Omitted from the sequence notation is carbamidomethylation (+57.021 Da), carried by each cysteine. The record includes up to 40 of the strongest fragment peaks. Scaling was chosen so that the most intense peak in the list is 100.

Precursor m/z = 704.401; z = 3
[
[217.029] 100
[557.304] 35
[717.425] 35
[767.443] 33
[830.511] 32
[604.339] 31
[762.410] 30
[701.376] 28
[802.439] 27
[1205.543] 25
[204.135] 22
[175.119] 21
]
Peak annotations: 175.119 [y1+] | 604.339 [y5+] | 717.425 [y6+] | 830.511 [y7+] | 557.304 [b5+] | 767.443 [b7+]
Suggested sequence: GRELTPIKEQEIISQLTR, 0.90
Elemental formula: C91H159N27O30; Bonds covered: 6 of 17; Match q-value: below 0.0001; Protein: Aspartokinase (IGS65_000050, A0AAX1K2Q1); Protein's organism: Streptococcus mutans; Precursor neutral mass: 2110.181 Da

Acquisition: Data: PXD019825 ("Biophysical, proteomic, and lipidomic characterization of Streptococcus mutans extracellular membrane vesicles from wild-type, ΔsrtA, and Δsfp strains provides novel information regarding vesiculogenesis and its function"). The biological material was derived from Streptococcus mutans serotype C. Recorded for this sample: material: cytoplasmic membrane; medium: Terleckyj defined medium; genotype: srtA deletion. Peptides were generated by digestion with trypsin. MS instrument: Q Exactive HF.